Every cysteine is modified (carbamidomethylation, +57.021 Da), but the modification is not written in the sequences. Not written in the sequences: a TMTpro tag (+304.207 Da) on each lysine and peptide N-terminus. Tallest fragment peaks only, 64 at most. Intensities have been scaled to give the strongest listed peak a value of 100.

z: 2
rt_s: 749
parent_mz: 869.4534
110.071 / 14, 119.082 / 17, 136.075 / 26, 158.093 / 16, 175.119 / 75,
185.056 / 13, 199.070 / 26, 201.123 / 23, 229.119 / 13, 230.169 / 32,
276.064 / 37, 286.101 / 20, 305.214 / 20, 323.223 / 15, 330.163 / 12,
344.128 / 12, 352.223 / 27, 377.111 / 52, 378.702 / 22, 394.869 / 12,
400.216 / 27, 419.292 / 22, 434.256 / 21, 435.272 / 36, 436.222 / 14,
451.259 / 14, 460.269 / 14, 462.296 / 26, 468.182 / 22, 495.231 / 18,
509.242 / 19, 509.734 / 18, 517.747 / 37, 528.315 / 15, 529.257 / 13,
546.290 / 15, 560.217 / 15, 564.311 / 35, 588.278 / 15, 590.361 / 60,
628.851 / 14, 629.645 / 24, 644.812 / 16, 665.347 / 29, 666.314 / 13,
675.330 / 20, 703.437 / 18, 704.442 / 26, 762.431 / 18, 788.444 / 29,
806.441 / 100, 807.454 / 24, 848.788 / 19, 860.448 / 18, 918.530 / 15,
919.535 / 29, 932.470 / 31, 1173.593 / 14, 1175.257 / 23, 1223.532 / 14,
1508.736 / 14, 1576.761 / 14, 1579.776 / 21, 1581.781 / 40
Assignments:
158.093 → y1-NH3+
175.119 → y1+
305.214 → whole tag
435.272 → y3+
529.257 → b3-NH3+
546.290 → b3+
564.311 → y4+
788.444 → y6-H2O+
806.441 → y6+
860.448 → p-H2O++
932.470 → b7+
ID: N(-nh3)GSGTLDLEEFLR [low, 40%] / another sequence or form [low, 60%]
Neutral mass: 1736.892 Da

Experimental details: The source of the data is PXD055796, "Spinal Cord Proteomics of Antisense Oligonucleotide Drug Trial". Sampled organism(s): Homo sapiens. Recorded for this sample: run type: fraction series; material: spinal cord tissue; extract: high-pH reversed-phase peptide fraction; fraction: 62. Proteolytic enzyme: trypsin. Recorded with HCD fragmentation (instrument: Orbitrap Astral).